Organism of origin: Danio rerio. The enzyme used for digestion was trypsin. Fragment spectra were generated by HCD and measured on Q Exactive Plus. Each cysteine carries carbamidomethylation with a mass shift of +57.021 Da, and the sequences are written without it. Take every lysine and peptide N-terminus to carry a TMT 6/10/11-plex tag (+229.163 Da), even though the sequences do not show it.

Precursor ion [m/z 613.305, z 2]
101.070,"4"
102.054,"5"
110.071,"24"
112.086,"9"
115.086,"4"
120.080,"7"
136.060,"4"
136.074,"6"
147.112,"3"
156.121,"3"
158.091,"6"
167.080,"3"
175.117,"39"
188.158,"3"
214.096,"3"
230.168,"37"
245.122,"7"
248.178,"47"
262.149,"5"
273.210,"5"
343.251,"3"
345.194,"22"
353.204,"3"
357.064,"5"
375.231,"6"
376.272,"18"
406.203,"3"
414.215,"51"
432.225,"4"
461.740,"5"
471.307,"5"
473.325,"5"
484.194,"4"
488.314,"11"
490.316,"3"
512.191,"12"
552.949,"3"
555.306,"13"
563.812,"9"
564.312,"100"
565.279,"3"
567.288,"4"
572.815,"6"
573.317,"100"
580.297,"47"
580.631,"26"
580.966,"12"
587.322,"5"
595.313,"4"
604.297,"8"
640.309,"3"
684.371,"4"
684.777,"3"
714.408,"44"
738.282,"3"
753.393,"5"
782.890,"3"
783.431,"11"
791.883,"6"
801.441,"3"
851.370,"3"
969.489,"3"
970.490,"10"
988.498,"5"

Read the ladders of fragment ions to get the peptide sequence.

The precursor m/z of 613.305 at charge 2+ translates to a neutral mass of 1224.595 Da.

Start at 19.018 (water plus a proton) and follow the y series from the C-terminus:
y1 175.117: +156.099 = R
y2 262.149: +87.032 = S
y3 375.231: +113.082 = L/I
y4 488.314: +113.083 = L/I
y6 714.408: +226.094 = a gap, perhaps E + P
Step from the last y ion to MH+: 511.19 = an unassigned stretch

Reading from the N-terminal end, the b series starts at a proton (1.007):
b1 345.194: +344.187 = D with the terminal +229.16
b2 512.191: +166.997 = S(+79.97)
b4 738.282: +226.091 = a gap, perhaps E + P
b5 851.370: +113.088 = L/I
Interval from the last b ion to the full peptide (MH+ less H2O): 356.22 = an unassigned stretch

What the steps support is DS(+79.97){226.091}LLSR; they leave the rest open. Each L may be isoleucine.

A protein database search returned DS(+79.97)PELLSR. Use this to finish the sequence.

PE accounts for the 226.091 gap (calc. 226.095).
The whole peptide comes to 1224.595 Da, against 1224.595 measured.

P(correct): 99%
Interpreted peaks: y1+ (175.117), y2+ (262.149), y3+ (375.231), y4+ (488.314), y6+ (714.408), b1+ (345.194), b2+ (512.191), b4+ (738.282), b5+ (851.370), y1-NH3+ (158.091), y2-NH3+ (245.122), y7-H3PO4+ (783.431), b2-H3PO4+ (414.215), b4-H3PO4+ (640.309), b5-H3PO4+ (753.393), a2+ (484.194), parent-H3PO4++ (564.312), parent-H2O++ (604.297), E immonium (102.054), R-NH3 immonium (112.086), whole tag (230.168)